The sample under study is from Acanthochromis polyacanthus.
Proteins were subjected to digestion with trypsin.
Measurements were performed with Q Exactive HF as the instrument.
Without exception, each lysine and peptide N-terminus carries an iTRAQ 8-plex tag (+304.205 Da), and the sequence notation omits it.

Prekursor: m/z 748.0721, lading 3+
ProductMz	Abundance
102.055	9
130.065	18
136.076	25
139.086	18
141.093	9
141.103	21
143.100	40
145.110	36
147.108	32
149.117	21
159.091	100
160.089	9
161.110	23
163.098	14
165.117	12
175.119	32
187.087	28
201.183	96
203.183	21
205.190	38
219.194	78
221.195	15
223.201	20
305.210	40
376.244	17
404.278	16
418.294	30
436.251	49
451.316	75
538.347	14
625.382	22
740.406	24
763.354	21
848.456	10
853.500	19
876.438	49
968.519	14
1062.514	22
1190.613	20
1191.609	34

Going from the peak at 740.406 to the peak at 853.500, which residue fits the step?
Between the peaks lies a gap of 113.094, matching leucine or isoleucine (L/I), for which the residue mass is 113.084.

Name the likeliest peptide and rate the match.
MPDDLWLVDLDSSK
Estimated confidence: high

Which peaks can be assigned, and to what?
159.091 imm W | 451.316 y_1 | 436.251 b_1 | 876.438 b_5 | 305.210 tag ion | 740.406 y_4 | 625.382 y_3 | 1062.514 b_6 | 763.354 b_4 | 853.500 y_5 | 538.347 y_2 | 968.519 y_6

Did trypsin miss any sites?
Missed cleavages: none.

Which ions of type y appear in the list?
y1, y2, y3, y4, y5 and y6.

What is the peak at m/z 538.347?
The signal at m/z 538.347 is annotated y_2: the last 2 residues (SK), charge 1+.